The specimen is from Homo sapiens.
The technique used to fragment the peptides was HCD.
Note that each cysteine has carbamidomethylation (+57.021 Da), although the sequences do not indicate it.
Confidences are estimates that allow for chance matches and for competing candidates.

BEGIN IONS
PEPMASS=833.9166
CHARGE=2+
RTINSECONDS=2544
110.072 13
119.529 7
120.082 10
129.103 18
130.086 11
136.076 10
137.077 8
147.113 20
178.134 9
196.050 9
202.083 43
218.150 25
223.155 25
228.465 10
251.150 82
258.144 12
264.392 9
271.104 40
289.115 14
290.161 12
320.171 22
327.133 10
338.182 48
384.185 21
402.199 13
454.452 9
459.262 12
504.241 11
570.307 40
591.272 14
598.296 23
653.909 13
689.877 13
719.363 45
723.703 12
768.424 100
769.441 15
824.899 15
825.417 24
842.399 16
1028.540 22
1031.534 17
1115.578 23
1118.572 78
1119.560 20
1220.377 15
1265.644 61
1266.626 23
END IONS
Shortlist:
#1 NSSLFSQALKDEEAK, 0.99
Bonds covered: 9 of 14 | Protein: Coiled-coil domain-containing protein 89 (CCDC89, Q8N998) | Residues: 161-175 | Organism: Homo sapiens | Neutral mass: 1665.819 Da | Order taken from the database: N1-S2, Q7-L9, D11-E13
Fragment annotation:
y10: 1118.57
y11: 1265.64
y6: 719.36
b2: 202.08
b3-H2O: 271.10
y2: 218.15
precursor-NH3^2: 825.42
b4-H2O: 384.19
y1: 147.11
y1-H2O: 129.10
y9: 1031.53
y5: 591.27
b3: 289.12
y12^2: 689.88
b4: 402.20
y1-NH3: 130.09
Imm-F: 120.08